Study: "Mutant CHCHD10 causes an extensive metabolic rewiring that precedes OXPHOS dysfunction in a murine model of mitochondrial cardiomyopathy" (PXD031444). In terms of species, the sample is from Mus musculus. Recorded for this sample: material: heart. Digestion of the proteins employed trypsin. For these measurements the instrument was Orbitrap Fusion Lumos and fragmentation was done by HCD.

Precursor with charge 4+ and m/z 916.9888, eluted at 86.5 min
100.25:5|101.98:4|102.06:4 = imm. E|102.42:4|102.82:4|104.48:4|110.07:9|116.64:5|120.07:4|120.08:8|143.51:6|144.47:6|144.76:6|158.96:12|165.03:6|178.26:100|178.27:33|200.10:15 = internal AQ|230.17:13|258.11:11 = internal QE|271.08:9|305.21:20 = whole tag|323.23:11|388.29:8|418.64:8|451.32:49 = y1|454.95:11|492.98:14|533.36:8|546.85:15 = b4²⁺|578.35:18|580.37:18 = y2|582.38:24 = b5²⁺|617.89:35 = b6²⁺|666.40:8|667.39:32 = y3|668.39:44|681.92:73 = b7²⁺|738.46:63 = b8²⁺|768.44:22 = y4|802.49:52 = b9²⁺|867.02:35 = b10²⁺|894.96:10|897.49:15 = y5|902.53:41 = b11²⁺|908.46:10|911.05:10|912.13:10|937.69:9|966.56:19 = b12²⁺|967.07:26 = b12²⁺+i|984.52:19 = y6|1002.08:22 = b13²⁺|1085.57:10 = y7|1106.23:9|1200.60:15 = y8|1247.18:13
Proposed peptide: (tmtpro)-K(tmtpro)NQLAAQIQEAQAMLAM(ox)DTSETSEK(tmtpro)
Assignment confidence: low, 55%
Could also be: (tmtpro)-K(tmtpro)NQLAAQIQEAQAM(ox)LAMDTSETSEK(tmtpro) - low, 45%
Protein's organism: Mus musculus